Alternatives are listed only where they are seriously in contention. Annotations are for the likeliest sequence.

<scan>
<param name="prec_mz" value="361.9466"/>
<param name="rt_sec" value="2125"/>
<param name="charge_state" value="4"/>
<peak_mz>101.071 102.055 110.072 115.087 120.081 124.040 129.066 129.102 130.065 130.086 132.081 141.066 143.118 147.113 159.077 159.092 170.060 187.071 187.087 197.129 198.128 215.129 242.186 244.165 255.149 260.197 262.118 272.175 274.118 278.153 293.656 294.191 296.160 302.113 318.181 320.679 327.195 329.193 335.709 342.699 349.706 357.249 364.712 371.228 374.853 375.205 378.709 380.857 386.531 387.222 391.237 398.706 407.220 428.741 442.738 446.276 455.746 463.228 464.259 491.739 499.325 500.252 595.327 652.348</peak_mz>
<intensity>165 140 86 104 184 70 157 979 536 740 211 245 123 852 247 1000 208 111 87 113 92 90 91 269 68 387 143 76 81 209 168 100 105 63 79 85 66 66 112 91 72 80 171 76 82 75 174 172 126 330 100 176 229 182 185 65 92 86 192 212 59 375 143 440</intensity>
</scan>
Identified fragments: [(147.11, "y1+"), (260.20, "y2+"), (446.28, "y3+"), (187.07, "b2+"), (293.66, "b5++"), (378.71, "b7++"), (442.74, "b8++"), (500.25, "b9++"), (129.10, "y1-H2O+"), (130.09, "y1-NH3+"), (242.19, "y2-H2O+"), (215.13, "y3-NH3++"), (491.74, "b9-NH3++"), (159.08, "a2+"), (101.07, "imm. Q"), (102.06, "imm. E"), (159.09, "imm. W")]
Top candidate: GESRRVAQDWLK
Reliability: near certain
Cleavages seen: 7 of 11
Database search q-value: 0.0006
Precursor neutral mass: 1443.757 Da

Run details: organism=Mus musculus. The enzyme used for digestion was trypsin. For these spectra the fragmentation method was HCD.